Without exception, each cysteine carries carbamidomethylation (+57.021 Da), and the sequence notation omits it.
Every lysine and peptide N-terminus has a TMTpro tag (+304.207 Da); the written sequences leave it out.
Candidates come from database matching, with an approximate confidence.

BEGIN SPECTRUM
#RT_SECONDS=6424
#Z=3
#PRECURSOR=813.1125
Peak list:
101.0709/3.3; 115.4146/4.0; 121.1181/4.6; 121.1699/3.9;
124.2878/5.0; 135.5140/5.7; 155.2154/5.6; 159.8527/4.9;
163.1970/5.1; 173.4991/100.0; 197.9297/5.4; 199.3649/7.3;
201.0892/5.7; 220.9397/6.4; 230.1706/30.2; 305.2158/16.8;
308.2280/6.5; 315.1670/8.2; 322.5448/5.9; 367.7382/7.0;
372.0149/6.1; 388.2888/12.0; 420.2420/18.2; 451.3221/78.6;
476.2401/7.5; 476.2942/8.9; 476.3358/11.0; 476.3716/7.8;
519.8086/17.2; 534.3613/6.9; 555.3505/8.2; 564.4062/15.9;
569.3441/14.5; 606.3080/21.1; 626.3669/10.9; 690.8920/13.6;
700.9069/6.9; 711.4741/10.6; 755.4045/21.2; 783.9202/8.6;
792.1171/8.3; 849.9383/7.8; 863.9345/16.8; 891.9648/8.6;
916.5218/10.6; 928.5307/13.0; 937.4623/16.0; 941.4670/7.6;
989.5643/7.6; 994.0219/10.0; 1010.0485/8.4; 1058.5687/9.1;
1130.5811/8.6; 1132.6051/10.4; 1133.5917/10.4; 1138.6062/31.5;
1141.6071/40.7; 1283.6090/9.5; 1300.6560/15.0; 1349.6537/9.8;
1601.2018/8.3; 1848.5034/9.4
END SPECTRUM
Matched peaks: y1 (451.32), y2 (564.41), y3 (711.47), y5 (928.53), y8 (1300.66), y10 2+ (916.52), b1 (420.24), b3 (606.31), b4 2+ (519.81), b5 2+ (569.34), b6 2+ (626.37), b7 2+ (690.89), b8 2+ (755.40), b9 2+ (783.92), b10 2+ (863.93), b11 2+ (937.46), b12 2+ (994.02), intact tag (305.22)
Possible identities:
1. DADKVNEEGCFIK | confident, 99%
Modified residues: only the fixed ones
Formula: C88[13C]21H176N20[15N]6O33S
Calculated mass: 2436.3140 Da
Error: +0.7 ppm
Intensity explained: 40%
Bond coverage: 11 of 12
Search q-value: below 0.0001
Stretches of unproven order: A2-D3

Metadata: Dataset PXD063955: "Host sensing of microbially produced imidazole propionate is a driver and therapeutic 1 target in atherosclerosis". The sample was taken from Mus musculus. The digestion used trypsin. Fragment spectra were generated by HCD and measured on Orbitrap Fusion.